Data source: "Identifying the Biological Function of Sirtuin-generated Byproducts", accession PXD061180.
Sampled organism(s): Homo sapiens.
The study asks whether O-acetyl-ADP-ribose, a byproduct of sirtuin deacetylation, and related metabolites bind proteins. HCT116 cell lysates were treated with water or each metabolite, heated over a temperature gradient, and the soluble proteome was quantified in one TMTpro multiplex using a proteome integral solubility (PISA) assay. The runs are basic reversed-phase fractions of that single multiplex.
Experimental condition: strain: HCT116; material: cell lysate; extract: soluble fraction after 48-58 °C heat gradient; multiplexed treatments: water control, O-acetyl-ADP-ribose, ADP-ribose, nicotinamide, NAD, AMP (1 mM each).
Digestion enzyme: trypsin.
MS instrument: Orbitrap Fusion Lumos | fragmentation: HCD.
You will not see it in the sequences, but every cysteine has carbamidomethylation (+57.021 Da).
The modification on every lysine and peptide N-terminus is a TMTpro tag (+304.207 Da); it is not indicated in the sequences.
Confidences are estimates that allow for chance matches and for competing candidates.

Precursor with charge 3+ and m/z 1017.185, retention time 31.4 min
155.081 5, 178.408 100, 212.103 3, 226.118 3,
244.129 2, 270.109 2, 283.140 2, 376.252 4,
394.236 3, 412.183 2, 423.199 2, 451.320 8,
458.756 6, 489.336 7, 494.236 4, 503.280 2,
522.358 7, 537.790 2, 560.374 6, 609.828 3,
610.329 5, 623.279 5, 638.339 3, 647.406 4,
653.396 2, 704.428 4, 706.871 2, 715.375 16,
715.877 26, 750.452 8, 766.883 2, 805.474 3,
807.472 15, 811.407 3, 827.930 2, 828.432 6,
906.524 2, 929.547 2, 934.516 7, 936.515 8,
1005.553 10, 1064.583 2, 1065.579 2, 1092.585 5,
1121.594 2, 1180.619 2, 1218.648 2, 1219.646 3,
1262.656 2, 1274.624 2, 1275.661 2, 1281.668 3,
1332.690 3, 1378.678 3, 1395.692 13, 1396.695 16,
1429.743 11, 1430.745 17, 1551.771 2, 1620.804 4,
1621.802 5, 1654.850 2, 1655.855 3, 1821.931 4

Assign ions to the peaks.
- 451.32: y1 +K
- 522.36: y2 +A
- 653.40: y3 +M
- 750.45: y4 +P
- 807.47: y5 +G
- 936.52: y6 +E
- 1064.58: y8 +GA
- 1121.59: y9 +G
- 1218.65: y10 +P
- 609.83: y10++
- 1275.66: y11 +G
- 638.34: y11++
- 1332.69: y12 +G
- 1429.74: y13 +P
- 715.38: y13++
- 1654.85: y16 +PGA
- 827.93: y16++
- 376.25: b1 +A
- 489.34: b2 +L
- 560.37: b3 +A
- 647.41: b4 +S
- 704.43: b5 +G
- 805.47: b6 +T
- 934.52: b7 +E
- 1005.55: b8 +A
- 1092.59: b9 +S
- 1395.69: b12 +STD
- 1620.80: b15 +PGA
- 1262.66: b11-H2O
- 906.52: a7
- 212.10: int PGG
- 226.12: int PGA
- 270.11: int DPG
- 283.14: int GAPG
- 412.18: int PGGAE
- 423.20: int PGGPGG
- 610.33: y10++ isotope
- 715.88: y13++ isotope
- 1065.58: y8 isotope
- 1219.65: y10 isotope
- 1396.70: b12 isotope
- 1430.75: y13 isotope
- 1621.80: b15 isotope
- 1655.86: y16 isotope

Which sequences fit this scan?
ALASGTEASSTDPGAPGGPGGAEGPMAK (prob. 0.99)

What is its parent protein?
Ubiquitin-conjugating enzyme E2 S (UBE2S, Q16763), residues 170 to 197.

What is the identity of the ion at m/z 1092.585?
Peak m/z 1092.585 -> b9: the first 9 residues (ALASGTEAS), charge 1+.